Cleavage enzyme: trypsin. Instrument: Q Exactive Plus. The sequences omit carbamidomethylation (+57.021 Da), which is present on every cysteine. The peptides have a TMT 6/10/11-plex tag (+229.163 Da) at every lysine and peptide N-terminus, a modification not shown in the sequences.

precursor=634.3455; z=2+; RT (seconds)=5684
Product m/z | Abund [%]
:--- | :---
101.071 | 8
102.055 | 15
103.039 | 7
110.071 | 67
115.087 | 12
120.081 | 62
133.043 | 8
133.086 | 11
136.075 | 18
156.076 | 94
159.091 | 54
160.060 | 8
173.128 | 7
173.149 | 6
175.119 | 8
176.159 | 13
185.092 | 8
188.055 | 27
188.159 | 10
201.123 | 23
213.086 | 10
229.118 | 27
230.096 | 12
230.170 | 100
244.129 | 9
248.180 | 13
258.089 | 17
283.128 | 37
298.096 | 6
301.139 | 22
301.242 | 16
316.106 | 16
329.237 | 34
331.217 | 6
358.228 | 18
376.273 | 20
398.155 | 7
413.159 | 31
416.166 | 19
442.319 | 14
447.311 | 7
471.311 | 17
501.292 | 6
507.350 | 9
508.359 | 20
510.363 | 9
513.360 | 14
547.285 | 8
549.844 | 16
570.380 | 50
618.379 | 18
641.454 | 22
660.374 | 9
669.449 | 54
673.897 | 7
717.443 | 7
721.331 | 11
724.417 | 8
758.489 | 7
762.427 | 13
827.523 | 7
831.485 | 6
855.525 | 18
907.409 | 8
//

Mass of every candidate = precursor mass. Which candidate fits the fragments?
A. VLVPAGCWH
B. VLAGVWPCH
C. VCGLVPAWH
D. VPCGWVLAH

Choice B, VLAGVWPCH.

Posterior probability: 0.99
Labelled peaks: 110.071 (Imm-H), 133.043 (Imm-C(cam)), 156.076 (y1+), 159.091 (Imm-W), 230.170 (intact tag), 298.096 (y2-H2O+), 301.242 (a1+), 316.106 (y2+), 329.237 (b1+), 413.159 (y3+), 442.319 (b2+), 513.360 (b3+), 570.380 (b4+), 641.454 (a5+), 669.449 (b5+), 855.525 (b6+)